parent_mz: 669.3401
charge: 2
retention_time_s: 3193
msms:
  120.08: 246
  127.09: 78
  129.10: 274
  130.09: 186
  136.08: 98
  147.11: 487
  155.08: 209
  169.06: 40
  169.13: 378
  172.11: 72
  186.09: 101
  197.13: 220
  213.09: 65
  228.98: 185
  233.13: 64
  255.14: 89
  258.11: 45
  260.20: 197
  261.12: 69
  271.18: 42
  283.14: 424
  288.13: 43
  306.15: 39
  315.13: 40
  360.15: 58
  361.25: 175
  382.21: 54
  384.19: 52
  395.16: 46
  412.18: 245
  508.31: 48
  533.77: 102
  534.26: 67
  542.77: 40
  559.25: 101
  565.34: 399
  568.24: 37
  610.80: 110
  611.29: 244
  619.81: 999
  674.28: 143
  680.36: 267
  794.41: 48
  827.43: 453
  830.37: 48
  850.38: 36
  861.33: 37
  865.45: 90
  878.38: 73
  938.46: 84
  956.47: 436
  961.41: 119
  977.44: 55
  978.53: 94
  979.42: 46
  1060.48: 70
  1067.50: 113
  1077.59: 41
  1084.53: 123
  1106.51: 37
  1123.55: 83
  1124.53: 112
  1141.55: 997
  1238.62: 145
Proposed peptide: VPGQEFDGFTLK (confidence 0.99)
Formula: C62H92N14O19; Precursor error: -0.5 ppm; Share of listed intensity explained: 84%; Backbone bonds with an ion: 11 of 11; Measured neutral mass: 1336.666 Da
What each peak is: 120.08 imm. F | 127.09 int(PG-CO) | 129.10 y1-H2O | 130.09 y1-NH3 | 147.11 y1 | 155.08 int(PG) | 169.13 a2 | 186.09 int(GQ) | 197.13 b2 | 258.11 int(QE) | 260.20 y2 | 283.14 int(PGQ) | 288.13 int(GFT-H2O) | 306.15 int(GFT) | 315.13 int(GQE) | 361.25 y3 | 382.21 b4 | 412.18 int(PGQE) | 508.31 y4 | 533.77 y9-H2O^2+ | 534.26 y9-NH3^2+ | 542.77 y9^2+ | 565.34 y5 | 610.80 y11-H2O^2+ | 611.29 y11-NH3^2+ | 619.81 y11^2+ | 674.28 int(PGQEFD) | 680.36 y6 | 827.43 y7 | 830.37 b8 | 938.46 y8-H2O | 956.47 y8 | 977.44 b9 | 1060.48 b10-H2O | 1067.50 y9-NH3 | 1084.53 y9 | 1123.55 y10-H2O | 1124.53 y10-NH3 | 1141.55 y10 | 1238.62 y11

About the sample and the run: Sample conditions: organism: Metallosphaera javensis; material: whole cells; treatment: none (host monoculture). Protein cleavage by trypsin. Instrument: Orbitrap Exploris 480, HCD.